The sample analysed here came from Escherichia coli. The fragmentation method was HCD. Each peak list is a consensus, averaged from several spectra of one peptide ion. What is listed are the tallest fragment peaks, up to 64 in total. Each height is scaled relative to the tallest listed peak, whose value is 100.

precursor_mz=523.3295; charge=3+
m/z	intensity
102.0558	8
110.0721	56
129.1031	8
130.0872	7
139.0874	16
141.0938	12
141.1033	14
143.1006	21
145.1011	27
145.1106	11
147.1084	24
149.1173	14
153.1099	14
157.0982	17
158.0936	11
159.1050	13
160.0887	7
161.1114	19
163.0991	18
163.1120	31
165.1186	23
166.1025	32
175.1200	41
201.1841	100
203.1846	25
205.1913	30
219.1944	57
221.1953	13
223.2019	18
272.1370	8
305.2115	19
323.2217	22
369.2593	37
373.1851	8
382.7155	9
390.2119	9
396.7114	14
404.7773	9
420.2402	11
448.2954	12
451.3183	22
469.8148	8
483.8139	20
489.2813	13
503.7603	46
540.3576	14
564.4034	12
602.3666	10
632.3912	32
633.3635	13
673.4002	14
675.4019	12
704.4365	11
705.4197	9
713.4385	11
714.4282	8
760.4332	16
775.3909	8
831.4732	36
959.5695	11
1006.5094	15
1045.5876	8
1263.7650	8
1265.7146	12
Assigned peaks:
175.1200: y1
390.2119: y3
489.2813: y4
602.3666: y5
673.4002: y6
760.4332: y7
831.4732: y8
369.2593: b1++
404.7773: b2++
448.2954: b3++
483.8139: b4++
540.3576: b5++
158.0936: y1-NH3
272.1370: y2-NH3
373.1851: y3-NH3
305.2115: intact tag
Possible identities:
- (+304.21)-K(+304.21)ASAIVTNR: 99%
Monoisotopic mass: 1566.9667 Da; Cleavages seen: 7 of 8; Species: Escherichia coli; Residues the ladder does not order: T7-N8